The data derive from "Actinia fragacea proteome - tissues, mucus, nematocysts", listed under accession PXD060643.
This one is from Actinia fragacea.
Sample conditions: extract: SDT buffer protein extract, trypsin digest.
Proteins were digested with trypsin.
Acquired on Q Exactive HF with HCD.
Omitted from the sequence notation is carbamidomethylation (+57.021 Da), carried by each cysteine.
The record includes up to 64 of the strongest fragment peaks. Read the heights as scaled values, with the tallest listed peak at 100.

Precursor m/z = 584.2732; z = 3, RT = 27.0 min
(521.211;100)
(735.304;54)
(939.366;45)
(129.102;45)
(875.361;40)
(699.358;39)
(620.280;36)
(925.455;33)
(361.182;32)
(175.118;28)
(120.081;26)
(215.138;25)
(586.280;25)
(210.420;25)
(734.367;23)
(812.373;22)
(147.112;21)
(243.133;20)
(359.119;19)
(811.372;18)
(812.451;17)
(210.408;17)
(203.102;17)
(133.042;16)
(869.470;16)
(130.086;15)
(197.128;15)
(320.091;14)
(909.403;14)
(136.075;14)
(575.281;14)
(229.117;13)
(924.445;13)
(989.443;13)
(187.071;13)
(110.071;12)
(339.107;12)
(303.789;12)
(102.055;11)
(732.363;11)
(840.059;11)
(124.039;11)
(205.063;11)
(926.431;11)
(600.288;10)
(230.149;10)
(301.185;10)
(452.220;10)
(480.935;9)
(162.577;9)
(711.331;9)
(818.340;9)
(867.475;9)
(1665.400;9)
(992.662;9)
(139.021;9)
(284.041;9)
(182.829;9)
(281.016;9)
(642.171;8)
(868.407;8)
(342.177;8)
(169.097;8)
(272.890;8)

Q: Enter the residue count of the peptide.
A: Number of residues: 15.

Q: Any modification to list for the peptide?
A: Yes. To report: oxidation on M9.

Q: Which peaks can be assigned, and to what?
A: 175.118 y1, 361.182 y3, 521.211 y4, 620.280 y5, 735.304 y6, 939.366 y8, 586.280 b5, 699.358 b6, 812.451 b7, 869.470 b8, 818.340 y7-64, 875.361 y8-64, 320.091 internal GM[Oxidation]D, 359.119 internal DNE, 102.055 imm(E), 133.042 imm(C(cam))

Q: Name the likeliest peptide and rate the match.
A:
1. VKDNEIIGM[Oxidation]DVCGER	firm, 99%

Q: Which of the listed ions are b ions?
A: b5, b6, b7 and b8.

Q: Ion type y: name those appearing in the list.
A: y1, y3, y4, y5, y6 and y8.

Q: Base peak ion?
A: Assignment for m/z 521.211: y4, i.e. the last 4 residues (CGER), charge 1+.

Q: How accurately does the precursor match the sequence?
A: The deviation from the calculated m/z of 584.2748 is -2.7 ppm.